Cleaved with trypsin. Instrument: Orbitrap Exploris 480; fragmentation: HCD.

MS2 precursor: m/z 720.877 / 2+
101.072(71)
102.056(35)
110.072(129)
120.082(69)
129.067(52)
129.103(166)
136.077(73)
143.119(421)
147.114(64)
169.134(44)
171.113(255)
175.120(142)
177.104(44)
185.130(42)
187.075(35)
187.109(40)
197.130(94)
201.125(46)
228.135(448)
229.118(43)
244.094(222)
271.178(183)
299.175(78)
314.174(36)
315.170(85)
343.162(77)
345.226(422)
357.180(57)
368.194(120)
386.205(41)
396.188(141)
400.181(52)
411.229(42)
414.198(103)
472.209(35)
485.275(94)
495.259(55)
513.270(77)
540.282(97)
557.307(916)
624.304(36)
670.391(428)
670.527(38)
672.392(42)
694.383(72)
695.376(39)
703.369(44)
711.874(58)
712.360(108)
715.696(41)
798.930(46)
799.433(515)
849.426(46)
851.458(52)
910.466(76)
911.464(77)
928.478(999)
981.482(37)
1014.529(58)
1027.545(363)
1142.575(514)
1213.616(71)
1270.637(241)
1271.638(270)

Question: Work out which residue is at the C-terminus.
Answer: Arginine [R].

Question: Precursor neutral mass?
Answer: 1439.739 Da; that is (m/z − 1.00728) times 2.

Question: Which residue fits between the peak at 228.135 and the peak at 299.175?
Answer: The step is 71.040; alanine (A) has residue mass 71.037 and matches it.

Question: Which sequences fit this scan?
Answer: GLGADVEELPDGLR (high)

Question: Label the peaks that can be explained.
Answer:
101.072 int(GA-CO)
102.056 imm E
129.067 int(GA)
143.119 a2
171.113 b2
175.120 y1
201.125 int(VE-CO)
228.135 b3
229.118 int(VE)
244.094 int(GAD)
271.178 y2-NH3
299.175 b4
343.162 int(GADV)
345.226 y3
357.180 int(LGAD)
386.205 a5
396.188 b5-H2O
414.198 b5
485.275 a6
495.259 b6-H2O
513.270 b6
540.282 y5-NH3
557.307 y5
624.304 b7-H2O
670.391 y6
711.874 precursor-H2O^2
712.360 precursor-NH3^2
799.433 y7
910.466 y8-H2O
911.464 y8-H2O M+1
928.478 y8
1027.545 y9
1142.575 y10
1213.616 y11
1270.637 y12
1271.638 y12 M+1

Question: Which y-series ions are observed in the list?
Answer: y1, y3, y5, y6, y7, y8, y9, y10, y11 and y12.

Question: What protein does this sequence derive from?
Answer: 3-phosphoshikimate 1-carboxyvinyltransferase (aroA, A0A8S0W8S4), residues 356 to 369.

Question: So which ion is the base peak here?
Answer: That peak, m/z 928.478, is y8: the last 8 residues (EELPDGLR), charge 1+.